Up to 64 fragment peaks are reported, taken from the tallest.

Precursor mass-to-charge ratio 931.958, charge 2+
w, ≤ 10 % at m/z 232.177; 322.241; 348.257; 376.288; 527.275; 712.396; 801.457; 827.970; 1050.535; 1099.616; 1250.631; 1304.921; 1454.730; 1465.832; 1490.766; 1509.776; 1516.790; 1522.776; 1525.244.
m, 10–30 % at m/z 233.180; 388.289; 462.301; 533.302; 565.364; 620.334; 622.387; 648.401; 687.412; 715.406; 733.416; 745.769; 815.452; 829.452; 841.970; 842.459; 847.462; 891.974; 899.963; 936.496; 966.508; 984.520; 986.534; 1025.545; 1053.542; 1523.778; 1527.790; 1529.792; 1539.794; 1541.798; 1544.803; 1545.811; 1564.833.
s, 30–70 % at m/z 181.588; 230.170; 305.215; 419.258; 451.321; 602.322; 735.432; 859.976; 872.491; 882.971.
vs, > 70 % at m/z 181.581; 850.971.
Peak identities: {"451.321": "y1 +K[TMTpro]", "565.364": "y2 +N", "712.396": "y3 +M[Oxidation]", "419.258": "b1 +[TMTpro]-N", "533.302": "b2 +N", "620.334": "b3 +S", "733.416": "b4 +I", "847.462": "b5 +N", "984.520": "b6 +H", "648.401": "y3-CH4SO", "602.322": "b3-H2O", "715.406": "b4-H2O", "829.452": "b5-H2O", "966.508": "b6-H2O", "1053.542": "b7-H3PO4", "527.275": "b7-H3PO4++", "882.971": "p-H3PO4++", "899.963": "p-CH4SO++", "305.215": "tag ion"}
Top hit: [TMTpro]-NNSINHS[Phospho]M[Oxidation]NK[TMTpro], probability 95%
Monoisotopic mass: 1861.9003 Da; Share of listed intensity explained: 32%; Source protein: Uncharacterized protein (PF3D7_0108300, Q8I259)

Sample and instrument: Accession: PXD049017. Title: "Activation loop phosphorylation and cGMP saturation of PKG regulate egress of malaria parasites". Source species: Plasmodium falciparum 3D7. The sample: strain: 3D7; material: schizonts; treatment: compound 2 for 2 h then washout for 15 min; extract: phosphopeptides (SMOAC TiO2 and Fe-NTA), high pH reversed-phase fraction; tmt mix: PKG-GFP control, pkg T695A and pkg T695E lines (rapamycin treated), 3 biological x 2 technical replicates; fraction: 4. Enzyme: trypsin. Acquired on Orbitrap Eclipse with HCD.